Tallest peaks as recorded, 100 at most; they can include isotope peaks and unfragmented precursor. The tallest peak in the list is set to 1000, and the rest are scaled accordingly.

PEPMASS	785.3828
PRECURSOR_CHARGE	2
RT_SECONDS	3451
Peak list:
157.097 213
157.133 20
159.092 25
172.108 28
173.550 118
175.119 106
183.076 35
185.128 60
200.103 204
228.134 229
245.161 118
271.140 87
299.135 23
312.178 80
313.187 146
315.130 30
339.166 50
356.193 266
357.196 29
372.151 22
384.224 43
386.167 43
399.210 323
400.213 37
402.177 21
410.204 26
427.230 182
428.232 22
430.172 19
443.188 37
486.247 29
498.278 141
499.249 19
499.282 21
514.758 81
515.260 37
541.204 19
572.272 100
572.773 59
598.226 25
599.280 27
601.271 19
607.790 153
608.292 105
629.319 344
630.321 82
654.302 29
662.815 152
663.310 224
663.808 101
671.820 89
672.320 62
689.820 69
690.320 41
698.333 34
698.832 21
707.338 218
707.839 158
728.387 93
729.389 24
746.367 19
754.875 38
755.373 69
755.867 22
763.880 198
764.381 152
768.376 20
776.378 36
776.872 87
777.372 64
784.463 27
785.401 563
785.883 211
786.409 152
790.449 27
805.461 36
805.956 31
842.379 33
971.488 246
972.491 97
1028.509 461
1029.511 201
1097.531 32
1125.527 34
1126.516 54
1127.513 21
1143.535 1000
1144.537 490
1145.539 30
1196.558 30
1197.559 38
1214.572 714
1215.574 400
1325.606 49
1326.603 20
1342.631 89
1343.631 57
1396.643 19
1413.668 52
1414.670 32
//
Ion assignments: 175.12 y1 +R | 312.18 y2 +H | 399.21 y3 +S | 498.28 y4 +V | 629.32 y5 +M | 728.39 y6 +V | 971.49 y8 +WG | 486.25 y8^2 | 1028.51 y9 +G | 514.76 y9^2 | 1143.54 y10 +S(+27.99) | 572.27 y10^2 | 185.13 b2 +LA | 313.19 b3 +Q | 427.23 b4 +N | 599.28 b6 +S(+27.99)G | 842.38 b8 +WG | 698.33 b13^2 | 768.38 y7-NH3 | 1125.53 y10-H2O | 1126.52 y10-NH3 | 410.20 b4-NH3 | 689.82 b13-NH3^2 | 157.13 a2 | 776.38 parent-H2O^2 | 776.87 parent-NH3^2 | 157.10 int(GV) | 172.11 int(AQ-CO) | 200.10 int(AQ) | 159.09 imm(W) | 400.21 y3 isotope | 428.23 b4 isotope | 499.28 y4 isotope | 515.26 y9^2 isotope | 572.77 y10^2 isotope | 630.32 y5 isotope | 690.32 b13-NH3^2 isotope | 698.83 b13^2 isotope | 729.39 y6 isotope | 777.37 parent-NH3^2 isotope | 972.49 y8 isotope | 1029.51 y9 isotope | 1127.51 y10-NH3 isotope | 1144.54 y10 isotope | 1145.54 y10 2nd isotope
Proposed peptides:
- LAQNS(+27.99)GWGVMVSHR: likely, 70%
Observed mass: 1568.751 Da

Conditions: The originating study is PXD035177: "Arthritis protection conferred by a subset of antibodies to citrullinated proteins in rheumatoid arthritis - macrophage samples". The sample derives from Mus musculus. The sample: material: macrophage protein extract; treatment: LPS stimulation overnight; dose: 500 ng/ml LPS; extract: immunoprecipitation with biotinylated monoclonal antibody. The proteins underwent trypsin digestion. The instrument in this experiment was Orbitrap Fusion Lumos; ions were fragmented by HCD.